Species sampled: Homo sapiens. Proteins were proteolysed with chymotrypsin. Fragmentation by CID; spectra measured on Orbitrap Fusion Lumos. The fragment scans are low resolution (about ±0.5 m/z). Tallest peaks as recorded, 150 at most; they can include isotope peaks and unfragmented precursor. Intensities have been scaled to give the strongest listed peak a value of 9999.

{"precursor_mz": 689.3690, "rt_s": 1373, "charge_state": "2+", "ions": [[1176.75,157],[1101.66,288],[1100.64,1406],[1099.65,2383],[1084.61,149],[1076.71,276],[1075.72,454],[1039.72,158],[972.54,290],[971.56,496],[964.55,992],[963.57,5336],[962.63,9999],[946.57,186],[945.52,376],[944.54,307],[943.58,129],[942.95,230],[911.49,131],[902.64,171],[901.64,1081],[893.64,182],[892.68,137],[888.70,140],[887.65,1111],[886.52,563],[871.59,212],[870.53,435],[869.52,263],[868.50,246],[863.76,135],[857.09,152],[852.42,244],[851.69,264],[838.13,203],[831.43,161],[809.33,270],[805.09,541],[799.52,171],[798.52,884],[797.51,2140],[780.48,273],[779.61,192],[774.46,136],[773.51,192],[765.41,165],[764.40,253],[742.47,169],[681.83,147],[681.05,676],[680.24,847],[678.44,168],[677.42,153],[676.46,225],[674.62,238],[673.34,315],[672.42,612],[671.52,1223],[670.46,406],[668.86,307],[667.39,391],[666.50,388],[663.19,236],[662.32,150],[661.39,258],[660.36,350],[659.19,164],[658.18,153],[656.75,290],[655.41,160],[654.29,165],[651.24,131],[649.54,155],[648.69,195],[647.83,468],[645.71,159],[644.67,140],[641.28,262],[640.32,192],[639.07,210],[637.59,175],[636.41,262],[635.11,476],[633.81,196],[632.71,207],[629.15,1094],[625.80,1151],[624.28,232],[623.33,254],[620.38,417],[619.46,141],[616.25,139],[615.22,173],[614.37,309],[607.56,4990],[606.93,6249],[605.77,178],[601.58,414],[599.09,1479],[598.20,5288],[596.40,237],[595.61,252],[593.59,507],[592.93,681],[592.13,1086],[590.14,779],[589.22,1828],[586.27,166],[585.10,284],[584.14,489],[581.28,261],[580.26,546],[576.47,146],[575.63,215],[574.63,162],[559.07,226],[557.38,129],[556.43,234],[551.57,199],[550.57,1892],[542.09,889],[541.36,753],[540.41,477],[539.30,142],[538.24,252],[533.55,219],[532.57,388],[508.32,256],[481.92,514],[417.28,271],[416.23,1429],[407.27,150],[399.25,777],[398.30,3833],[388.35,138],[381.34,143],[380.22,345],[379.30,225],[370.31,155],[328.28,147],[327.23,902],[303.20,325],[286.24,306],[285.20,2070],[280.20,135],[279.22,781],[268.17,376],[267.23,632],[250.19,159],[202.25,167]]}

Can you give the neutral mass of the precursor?
Taking the proton mass 1.00728 off the m/z and then multiplying by 2 gives 1376.723 Da.

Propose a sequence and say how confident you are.
NSTIPTKQTQIF
P(correct): 99%
Alternatives: -

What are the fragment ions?
279.22 y2, 285.20 b3-H2O, 303.20 b3, 398.30 b4-H2O, 416.23 b4, 417.28 b4 iso1, 508.32 y4, 550.57 b10^2, 589.22 y10^2, 606.93 b11^2, 614.37 b6, 636.41 y5, 680.24 precursor-H2O^2, 764.40 y6, 852.42 b8-H2O, 870.53 b8, 871.59 b8 iso1, 944.54 y8-H2O, 945.52 y8-NH3, 946.57 y8-NH3 iso1, 962.63 y8, 963.57 y8 iso1, 971.56 b9, 972.54 b9 iso1, 1075.72 y9, 1076.71 y9 iso1, 1099.65 b10, 1100.64 b10 iso1

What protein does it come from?
Heat shock 70 kDa protein 1-like (HSPA1L, P34931), residues 419 to 430 (shared; other genes: 1).

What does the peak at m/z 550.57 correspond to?
Identity of m/z 550.57: b10^2 - the first 10 residues (NSTIPTKQTQ), charge 2+.

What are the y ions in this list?
y2, y4, y5, y6, y8, y9 and y10.